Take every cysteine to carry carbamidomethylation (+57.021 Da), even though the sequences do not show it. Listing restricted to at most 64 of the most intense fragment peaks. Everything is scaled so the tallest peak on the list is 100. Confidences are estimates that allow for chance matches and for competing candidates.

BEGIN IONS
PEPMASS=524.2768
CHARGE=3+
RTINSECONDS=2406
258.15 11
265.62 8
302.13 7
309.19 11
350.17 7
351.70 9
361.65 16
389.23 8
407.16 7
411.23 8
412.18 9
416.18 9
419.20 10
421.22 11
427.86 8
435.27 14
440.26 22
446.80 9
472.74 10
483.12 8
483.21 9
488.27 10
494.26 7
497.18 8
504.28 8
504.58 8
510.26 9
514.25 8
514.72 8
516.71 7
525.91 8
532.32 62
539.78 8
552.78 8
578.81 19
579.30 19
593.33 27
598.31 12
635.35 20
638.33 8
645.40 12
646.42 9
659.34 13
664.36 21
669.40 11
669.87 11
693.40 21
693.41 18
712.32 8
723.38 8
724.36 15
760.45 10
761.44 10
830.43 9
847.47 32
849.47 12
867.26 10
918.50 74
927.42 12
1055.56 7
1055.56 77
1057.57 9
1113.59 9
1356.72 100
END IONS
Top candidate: DVSLTHASDLPFLR
Conf.: confident, 99%
Modified residues: none | Monoisotopic mass: 1569.8151 Da | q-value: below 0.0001 | Source protein: Cell division ATP-binding protein FtsE (ftsE, A0A0H3CBQ9) | Protein's organism: Caulobacter vibrioides | Residues whose order the peaks leave open: D1-V2, S8-D9, F12-R14
Assignments:
y12	1356.72
y9	1055.56
y8	918.50
y4	532.32
y7	847.47
y11++	635.35
y10++	578.81
b7	724.36
y3	435.27
y5	645.40
y12-H2O++	669.87
y7-NH3	830.43
b3	302.13

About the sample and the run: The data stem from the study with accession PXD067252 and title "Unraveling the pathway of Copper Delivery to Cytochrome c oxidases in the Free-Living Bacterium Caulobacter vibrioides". Derived from Caulobacter vibrioides NA1000. Experimental condition: strain: NA1000; material: whole cells. The sample was digested using trypsin. Source instrument: timsTOF Pro.